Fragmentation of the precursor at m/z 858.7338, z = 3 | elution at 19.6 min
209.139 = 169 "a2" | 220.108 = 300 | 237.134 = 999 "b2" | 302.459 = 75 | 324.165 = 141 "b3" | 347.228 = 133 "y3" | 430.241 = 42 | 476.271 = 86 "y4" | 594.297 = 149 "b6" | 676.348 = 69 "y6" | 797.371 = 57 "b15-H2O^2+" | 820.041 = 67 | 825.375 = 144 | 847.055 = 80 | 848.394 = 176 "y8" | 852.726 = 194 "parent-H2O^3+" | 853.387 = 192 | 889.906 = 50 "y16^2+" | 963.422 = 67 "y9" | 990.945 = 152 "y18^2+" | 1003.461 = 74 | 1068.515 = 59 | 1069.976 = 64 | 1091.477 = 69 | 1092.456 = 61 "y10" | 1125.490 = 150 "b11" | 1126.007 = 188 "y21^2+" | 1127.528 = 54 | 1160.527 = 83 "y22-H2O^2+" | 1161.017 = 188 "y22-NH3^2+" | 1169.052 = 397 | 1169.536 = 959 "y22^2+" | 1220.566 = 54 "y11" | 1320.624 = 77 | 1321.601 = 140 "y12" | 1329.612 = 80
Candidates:
* VHSNGVSDEAEKTKEN(deam)GDAEESLK: very high, 98%
PTMs: deamidation on N16
Calculated mass: 2573.1729 Da
Explained intensity: 71%
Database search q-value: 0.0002
Species: Nasonia vitripennis
Observed mass: 2573.180 Da
Residues the ladder does not order: V1-H2, N4-V6, S7-D8, E9-E11, G17-D18, A19-E20, S22-K24

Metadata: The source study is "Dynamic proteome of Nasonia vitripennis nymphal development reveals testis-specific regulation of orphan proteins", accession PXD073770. Sample organism: Nasonia vitripennis. Protease for the digest: trypsin. Data were collected on Q Exactive HF.